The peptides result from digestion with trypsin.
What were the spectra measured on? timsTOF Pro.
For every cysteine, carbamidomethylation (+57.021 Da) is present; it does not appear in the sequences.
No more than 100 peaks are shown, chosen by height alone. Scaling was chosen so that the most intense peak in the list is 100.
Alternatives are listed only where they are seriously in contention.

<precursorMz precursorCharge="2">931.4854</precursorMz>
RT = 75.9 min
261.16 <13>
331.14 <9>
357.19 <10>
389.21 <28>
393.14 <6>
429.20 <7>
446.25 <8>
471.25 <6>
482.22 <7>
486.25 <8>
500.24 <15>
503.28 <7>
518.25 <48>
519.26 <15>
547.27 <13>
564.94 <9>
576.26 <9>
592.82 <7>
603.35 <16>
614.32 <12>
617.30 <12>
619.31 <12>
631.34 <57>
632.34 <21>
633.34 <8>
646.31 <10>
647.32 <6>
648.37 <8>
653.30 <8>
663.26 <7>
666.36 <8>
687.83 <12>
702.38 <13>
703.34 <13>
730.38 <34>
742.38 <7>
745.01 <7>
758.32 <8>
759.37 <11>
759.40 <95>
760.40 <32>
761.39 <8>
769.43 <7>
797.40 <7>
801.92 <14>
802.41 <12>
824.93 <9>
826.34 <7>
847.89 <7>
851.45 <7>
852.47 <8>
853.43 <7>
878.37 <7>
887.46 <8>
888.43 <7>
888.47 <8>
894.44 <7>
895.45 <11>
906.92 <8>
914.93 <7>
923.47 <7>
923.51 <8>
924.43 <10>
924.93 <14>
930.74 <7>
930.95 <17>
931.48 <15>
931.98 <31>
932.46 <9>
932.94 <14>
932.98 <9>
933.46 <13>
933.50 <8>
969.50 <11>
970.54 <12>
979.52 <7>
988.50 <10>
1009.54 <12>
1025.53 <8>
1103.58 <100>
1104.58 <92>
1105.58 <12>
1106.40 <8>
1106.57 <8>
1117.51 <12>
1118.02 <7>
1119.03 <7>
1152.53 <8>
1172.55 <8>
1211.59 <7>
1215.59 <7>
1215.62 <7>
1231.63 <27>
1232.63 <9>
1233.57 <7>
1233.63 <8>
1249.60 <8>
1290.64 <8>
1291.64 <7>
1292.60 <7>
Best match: LFQELQPLYLNLHAY, probability 99%
Modified residues: none | Matched intensity: 51% | Cleavages seen: 7 of 14 | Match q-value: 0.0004 | Specificity: one end was not made by the enzyme | Order not shown by the fragments: L1-F2, P7-Y9, N11-Y15
Fragment annotation: 617.30 -> y5, 730.38 -> y6 +L, 1103.58 -> y9 +PLY, 1231.63 -> y10 +Q, 261.16 -> b2 +LF, 389.21 -> b3 +Q, 518.25 -> b4 +E, 631.34 -> b5 +L, 759.40 -> b6 +Q, 500.24 -> b4-H2O, 614.32 -> b5-NH3, 603.35 -> a5, 931.48 -> prec²⁺, 519.26 -> b4 isotope, 632.34 -> b5 isotope, 633.34 -> b5 2nd isotope, 760.40 -> b6 isotope, 931.98 -> prec²⁺ isotope, 1104.58 -> y9 isotope, 1105.58 -> y9 2nd isotope, 1232.63 -> y10 isotope, 1233.63 -> y10 2nd isotope